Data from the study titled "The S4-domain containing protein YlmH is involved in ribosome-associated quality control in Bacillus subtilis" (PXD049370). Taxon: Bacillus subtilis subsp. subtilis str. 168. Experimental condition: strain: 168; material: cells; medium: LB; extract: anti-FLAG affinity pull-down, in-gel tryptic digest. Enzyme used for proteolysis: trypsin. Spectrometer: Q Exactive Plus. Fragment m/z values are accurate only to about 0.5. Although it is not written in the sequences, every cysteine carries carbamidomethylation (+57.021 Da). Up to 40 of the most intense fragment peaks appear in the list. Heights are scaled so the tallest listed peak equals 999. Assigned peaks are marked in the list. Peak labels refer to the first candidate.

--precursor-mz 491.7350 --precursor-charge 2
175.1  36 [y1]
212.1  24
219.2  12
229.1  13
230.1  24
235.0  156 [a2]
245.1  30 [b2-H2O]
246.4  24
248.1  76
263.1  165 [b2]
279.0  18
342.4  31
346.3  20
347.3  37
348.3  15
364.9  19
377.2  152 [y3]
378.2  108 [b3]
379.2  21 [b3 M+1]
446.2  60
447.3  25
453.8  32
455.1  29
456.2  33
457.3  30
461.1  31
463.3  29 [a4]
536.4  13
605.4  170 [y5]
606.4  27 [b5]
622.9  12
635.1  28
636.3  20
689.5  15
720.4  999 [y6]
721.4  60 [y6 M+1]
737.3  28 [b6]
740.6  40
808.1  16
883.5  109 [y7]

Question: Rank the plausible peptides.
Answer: VYDLDMAR
Chance of being right: 0.99

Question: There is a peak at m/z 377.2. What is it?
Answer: At m/z 377.2 the ion is y3, which denotes the last 3 residues (MAR), charge 1+.

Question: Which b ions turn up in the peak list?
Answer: b2, b3, b5 and b6.

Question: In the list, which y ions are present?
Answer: y1, y3, y5, y6 and y7.

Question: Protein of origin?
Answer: Uncharacterized protein YceH (yceH, O34833), residues 216 to 223.